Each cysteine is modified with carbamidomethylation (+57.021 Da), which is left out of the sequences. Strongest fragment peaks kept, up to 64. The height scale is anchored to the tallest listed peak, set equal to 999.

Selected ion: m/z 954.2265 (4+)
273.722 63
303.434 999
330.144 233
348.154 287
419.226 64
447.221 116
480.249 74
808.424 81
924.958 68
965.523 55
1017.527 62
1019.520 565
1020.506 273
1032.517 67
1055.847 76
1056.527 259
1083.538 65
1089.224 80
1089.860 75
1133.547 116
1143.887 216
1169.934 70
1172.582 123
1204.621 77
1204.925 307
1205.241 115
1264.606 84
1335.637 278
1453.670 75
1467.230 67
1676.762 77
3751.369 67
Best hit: TTPSYVAFTESERLIGDAAKNQVAMNPNNTIFDAK - possible
Measured neutral mass: 3812.877 Da
Identified fragments:
| m/z | ion |
|---|---|
| 330.144 | int. NNT |
| 348.154 | int. PSY |
| 480.249 | y4 |
| 808.424 | y7 |
| 1019.520 | y9 |
| 1055.847 | y29+++ |
| 1133.547 | y10 |
| 1204.621 | y33+++ |
| 1264.606 | y11 |
| 1335.637 | y12 |

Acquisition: Sample from Drosophila virilis. Sample details: treatment: FLAG pull-down of MSL2vir-FLAG; extract: anti-FLAG affinity purification, on-bead tryptic digest. Cleaved with trypsin. The instrument was Q Exactive HF, and the fragmentation method was HCD.